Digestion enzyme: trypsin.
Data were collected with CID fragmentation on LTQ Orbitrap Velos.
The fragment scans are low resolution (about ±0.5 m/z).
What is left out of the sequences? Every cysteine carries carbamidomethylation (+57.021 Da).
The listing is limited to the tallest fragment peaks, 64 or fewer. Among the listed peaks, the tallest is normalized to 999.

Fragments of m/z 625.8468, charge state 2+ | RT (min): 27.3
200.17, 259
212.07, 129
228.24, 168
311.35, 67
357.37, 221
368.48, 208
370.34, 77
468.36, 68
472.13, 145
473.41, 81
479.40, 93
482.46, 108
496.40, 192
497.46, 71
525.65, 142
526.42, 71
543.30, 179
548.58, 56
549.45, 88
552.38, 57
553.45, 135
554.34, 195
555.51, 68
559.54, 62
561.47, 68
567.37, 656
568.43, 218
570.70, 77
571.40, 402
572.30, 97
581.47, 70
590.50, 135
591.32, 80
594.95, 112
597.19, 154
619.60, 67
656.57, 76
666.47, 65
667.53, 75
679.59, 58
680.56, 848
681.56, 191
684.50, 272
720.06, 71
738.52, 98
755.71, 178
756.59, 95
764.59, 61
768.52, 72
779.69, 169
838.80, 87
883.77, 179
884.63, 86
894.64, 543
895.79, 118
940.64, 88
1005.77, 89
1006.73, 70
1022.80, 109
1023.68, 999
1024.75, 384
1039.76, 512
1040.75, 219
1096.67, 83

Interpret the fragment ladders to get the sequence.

With m/z 625.8468 and charge 2+, the precursor has a neutral mass of 1249.679 Da.

y ions read from the C-terminal end; the starting point is water plus a proton (19.018):
y? 212.07: +193.05 = residues left unassigned
y? 311.35: +99.28 = V
y? 368.48: +57.13 = G
y? 496.40: +127.92 = K/Q
y? 567.37: +70.97 = A
y? 680.56: +113.19 = L/I
y? 779.69: +99.13 = V
y? 894.64: +114.95 = D
y? 1023.68: +129.04 = E
Last y -> MH+ (whole peptide): 227.01 = a gap that fits A + R, or K/Q + V, or L/I + N (order open)

The b series goes from the N-terminus, and its starting value is a proton (1.007):
b2 228.24: +227.23 = a gap that fits A + R, or K/Q + V, or L/I + N (order open)
b3 357.37: +129.13 = E
b4 472.13: +114.76 = D
b5 571.40: +99.27 = V
b6 684.50: +113.10 = L/I
b7 755.71: +71.21 = A
b8 883.77: +128.06 = K/Q
b9 940.64: +56.87 = G
b10 1039.76: +99.12 = V
b11 1096.67: +56.91 = G
Remaining mass between the last b ion and MH+ - H2O: 136.01 = residues left unassigned

Reading, N- to C-terminus: [227.23 Da]EDVLA(K/Q)GVG[136.01 Da] (unresolved stretches are given as masses). L stands for leucine or isoleucine, which have the same mass.

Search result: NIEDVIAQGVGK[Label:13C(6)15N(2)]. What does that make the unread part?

NI weighs 227.127, for the gap of 227.23.
K[Label:13C(6)15N(2)] weighs 136.109, for the gap of 136.01.
Calculated mass 1249.676 Da; observed 1249.679 Da.

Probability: 99%
Fragment ions:
ion	m/z
y10	1023.68
y7	680.56
y6	567.37
y9	894.64
b10	1039.76
b5	571.40
y10 iso1	1024.75
b6	684.50
a2	200.17
b3	357.37
b10 iso1	1040.75
y6 iso1	568.43
y4	368.48
b5-NH3	554.34
y5	496.40
y7 iso1	681.56
a5	543.30
b8	883.77
b7	755.71
y8	779.69
b2	228.24
b4	472.13
b5-H2O	553.45
y2	212.07
y9 iso1	895.79
b7-NH3	738.52
b5 iso1	572.30
b7 iso1	756.59
y5-NH3	479.40
y10-H2O	1005.77
b9	940.64
b8 iso1	884.63
b11	1096.67
a6	656.57
b6-NH3	667.53
y5 iso1	497.46
b5-NH3 iso1	555.51
y3	311.35
b6-H2O	666.47